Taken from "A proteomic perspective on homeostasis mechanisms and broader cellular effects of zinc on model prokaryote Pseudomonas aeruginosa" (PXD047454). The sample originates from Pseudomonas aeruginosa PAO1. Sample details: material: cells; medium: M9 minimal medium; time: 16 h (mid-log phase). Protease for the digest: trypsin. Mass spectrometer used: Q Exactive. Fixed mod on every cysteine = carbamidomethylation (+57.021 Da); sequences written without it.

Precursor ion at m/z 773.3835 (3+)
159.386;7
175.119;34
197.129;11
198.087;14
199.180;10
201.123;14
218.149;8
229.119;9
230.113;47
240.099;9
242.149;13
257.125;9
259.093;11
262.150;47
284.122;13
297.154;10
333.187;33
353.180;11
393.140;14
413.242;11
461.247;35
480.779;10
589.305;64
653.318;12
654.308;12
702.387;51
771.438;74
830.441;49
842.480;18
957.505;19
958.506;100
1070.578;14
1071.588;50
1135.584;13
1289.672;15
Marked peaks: 175.119 y1, 230.113 b2, 242.149 internal IQ, 257.125 internal QQ, 259.093 internal EE, 333.187 y3, 461.247 y4, 589.305 y5, 702.387 y6, 830.441 y7, 958.506 y8, 1071.588 y9, 1289.672 y11
Best match: TQQATEEIQSMIQQLQQGTR
ID confidence: very high, 99%
Modifications: none | Monoisotopic mass: 2317.1332 Da | Precursor mass error: -2.0 ppm | Cleavages seen: 10 of 19 | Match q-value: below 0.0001 | Source protein: Probable chemotaxis transducer (PA4633, Q9HVF8) | Protein positions: 591-610 | Taxon: Pseudomonas aeruginosa